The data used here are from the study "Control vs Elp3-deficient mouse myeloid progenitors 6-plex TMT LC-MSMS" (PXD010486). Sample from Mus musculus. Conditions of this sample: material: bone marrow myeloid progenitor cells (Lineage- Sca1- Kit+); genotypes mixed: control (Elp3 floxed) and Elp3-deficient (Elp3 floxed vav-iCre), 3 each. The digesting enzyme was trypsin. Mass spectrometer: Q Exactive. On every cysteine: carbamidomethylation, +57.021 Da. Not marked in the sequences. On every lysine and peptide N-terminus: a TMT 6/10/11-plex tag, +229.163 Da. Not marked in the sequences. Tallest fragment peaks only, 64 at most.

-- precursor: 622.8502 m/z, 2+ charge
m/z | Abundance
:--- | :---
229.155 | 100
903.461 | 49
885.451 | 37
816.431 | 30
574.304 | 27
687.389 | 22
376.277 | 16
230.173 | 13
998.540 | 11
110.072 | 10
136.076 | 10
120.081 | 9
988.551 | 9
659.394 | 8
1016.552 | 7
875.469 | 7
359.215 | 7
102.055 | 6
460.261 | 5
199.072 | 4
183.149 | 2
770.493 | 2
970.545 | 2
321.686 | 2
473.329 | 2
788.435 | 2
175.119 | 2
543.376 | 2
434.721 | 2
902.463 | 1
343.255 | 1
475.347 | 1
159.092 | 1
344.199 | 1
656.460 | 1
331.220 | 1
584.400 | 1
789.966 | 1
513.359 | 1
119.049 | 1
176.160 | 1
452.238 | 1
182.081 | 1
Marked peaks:
* 229.155 = y2
* 359.215 = b1
* 460.261 = b2
* 574.304 = b3
* 687.389 = b4
* 816.431 = b5
* 903.461 = b6
* 1016.552 = b7
* 885.451 = b6-H2O
* 998.540 = b7-H2O
* 331.220 = a1
* 659.394 = a4
* 788.435 = a5
* 875.469 = a6
* 988.551 = a7
* 102.055 = immonium E
Putative peptide: ETNLESLPL (prob. 99%)
Elemental formula: C52[13C]4H94N11[15N]O19
Share of listed intensity explained: 78%
Bond coverage: 7 of 8
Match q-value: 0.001
Protein's organism: Mus musculus
Observed mass: 1243.686 Da